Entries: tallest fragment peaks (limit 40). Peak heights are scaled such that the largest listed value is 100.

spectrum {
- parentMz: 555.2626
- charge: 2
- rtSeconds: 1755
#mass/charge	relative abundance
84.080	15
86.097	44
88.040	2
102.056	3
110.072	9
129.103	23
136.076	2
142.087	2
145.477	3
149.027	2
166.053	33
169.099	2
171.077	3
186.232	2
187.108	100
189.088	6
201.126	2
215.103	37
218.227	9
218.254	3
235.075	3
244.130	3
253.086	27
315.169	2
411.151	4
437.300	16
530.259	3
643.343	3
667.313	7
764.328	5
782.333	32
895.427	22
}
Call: DVIDKQSASM[+15.9949]
How sure: firm
Lower-ranked matches: n/a
Molecular formula: C44H76N12O19S; Calculated mass: 1108.5070 Da; Explained intensity: 80%; Species: Homo sapiens; Residues the ladder does not order: D1-V2, K5-Q6, S7-A8
Fragment ions: 187.11 a2, 86.10 immonium L/I, 215.10 b2, 166.05 y1, 782.33 y7, 253.09 y2, 895.43 y8, 84.08 immonium K-17, 667.31 y6, 189.09 y2-64, 764.33 y7-18, 411.15 y4, 235.08 y2-18, 102.06 y1-64, 244.13 DK internal, 88.04 a1

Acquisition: Sampled organism(s): Homo sapiens. Conditions of this sample: extract: MHC class I immunoprecipitated peptides. Protease: none. Acquired on orbitrap.